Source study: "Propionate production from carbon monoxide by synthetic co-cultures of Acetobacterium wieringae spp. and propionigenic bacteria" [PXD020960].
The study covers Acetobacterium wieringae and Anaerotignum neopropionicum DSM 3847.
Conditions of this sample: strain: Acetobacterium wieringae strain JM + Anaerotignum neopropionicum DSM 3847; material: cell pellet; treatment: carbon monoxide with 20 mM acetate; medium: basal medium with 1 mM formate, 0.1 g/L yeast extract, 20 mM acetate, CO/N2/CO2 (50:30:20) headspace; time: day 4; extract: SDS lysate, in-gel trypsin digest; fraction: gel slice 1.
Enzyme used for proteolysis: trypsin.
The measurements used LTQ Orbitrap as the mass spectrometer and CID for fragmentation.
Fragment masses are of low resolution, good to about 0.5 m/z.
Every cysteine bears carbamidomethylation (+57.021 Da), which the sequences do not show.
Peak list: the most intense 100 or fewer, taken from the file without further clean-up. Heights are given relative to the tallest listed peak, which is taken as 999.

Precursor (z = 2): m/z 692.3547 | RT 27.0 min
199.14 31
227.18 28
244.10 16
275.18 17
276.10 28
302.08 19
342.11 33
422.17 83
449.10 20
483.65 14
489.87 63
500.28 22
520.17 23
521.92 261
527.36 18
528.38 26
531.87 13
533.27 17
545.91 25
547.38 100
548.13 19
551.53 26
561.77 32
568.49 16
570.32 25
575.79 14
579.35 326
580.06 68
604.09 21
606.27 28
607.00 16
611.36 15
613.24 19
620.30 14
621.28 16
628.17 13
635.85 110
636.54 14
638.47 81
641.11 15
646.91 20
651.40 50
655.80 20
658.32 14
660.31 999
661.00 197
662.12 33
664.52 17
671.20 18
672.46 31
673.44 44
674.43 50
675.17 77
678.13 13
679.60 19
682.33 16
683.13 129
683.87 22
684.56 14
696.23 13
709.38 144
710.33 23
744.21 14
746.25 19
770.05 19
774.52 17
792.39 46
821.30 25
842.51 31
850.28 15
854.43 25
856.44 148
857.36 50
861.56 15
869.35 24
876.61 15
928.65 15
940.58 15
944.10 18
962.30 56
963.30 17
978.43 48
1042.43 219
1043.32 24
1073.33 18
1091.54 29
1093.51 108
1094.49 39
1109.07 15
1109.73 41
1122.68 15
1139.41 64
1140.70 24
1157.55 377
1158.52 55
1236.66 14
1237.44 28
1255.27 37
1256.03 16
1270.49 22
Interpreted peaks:
- y3 +FKK, 422.17
- y5 +SE, 638.47
- y6 +A, 709.38
- y7 +M[Oxidation], 856.44
- y8 +W, 1042.43
- y8²⁺, 521.92
- y9 +D, 1157.55
- y9²⁺, 579.35
- y10 +I, 1270.49
- y10²⁺, 635.85
- b2 +II, 227.18
- b3 +D, 342.11
- b4 +W, 528.38
- b5 +M[Oxidation], 675.17
- b8 +ASE, 962.30
- b10 +FK, 1237.44
- y9-H2O, 1139.41
- b9-H2O, 1091.54
- a2, 199.14
- a4, 500.28
- precursor-H2O²⁺, 683.13
- y6 M+1, 710.33
- y7 M+1, 857.36
- b8 M+1, 963.30
- y8 M+1, 1043.32
- y9 M+1, 1158.52
Ranking:
#1 IIDWM[Oxidation]ASEFKK [firm, 99%]
PTMs: oxidation on M5
Precursor mass error: +3.2 ppm
Intensity explained: 45%
Bonds covered: 8 of 10
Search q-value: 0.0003
Precursor neutral mass: 1382.695 Da